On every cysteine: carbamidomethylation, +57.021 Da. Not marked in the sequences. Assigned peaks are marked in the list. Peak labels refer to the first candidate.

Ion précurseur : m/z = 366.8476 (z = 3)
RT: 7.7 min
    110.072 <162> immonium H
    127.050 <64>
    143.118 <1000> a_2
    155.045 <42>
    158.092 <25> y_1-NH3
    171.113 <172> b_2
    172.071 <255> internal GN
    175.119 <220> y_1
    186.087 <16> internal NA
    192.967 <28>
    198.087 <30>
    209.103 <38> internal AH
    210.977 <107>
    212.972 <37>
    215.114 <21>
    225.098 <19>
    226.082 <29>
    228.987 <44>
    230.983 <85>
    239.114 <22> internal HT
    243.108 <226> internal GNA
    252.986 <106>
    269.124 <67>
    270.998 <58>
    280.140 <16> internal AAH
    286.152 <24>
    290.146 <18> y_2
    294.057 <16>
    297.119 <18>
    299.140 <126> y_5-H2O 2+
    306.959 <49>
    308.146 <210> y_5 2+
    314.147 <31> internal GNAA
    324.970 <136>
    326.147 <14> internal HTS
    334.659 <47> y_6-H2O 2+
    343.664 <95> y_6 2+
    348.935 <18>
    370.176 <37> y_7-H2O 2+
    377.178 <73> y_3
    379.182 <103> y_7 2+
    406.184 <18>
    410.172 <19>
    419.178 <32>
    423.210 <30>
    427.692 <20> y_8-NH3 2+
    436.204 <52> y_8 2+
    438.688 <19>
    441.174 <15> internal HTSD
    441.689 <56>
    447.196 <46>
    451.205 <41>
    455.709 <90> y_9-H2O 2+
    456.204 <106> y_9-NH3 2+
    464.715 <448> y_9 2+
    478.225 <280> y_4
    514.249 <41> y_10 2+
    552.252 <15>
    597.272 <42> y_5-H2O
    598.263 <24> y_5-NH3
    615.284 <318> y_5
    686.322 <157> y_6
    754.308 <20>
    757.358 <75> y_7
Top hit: AVGNAAHTSDR (prob. 0.99)
Calculated mass: 1097.5214 Da; Explained intensity: 78%; Bond coverage: 10 of 10; Neutral mass: 1097.521 Da; Residues whose order the peaks leave open: none

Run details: Taxonomy: Homo sapiens. Sample conditions: strain: HUVEC; material: endothelial cell lysate immunoprecipitate; genotype: p130Cas 15F mutant overexpression; treatment: VEGF; time: 60 min; extract: p130Cas IP; method: nanoLC-MS/MS Q Exactive, label-free DDA. Fragmentation type: HCD.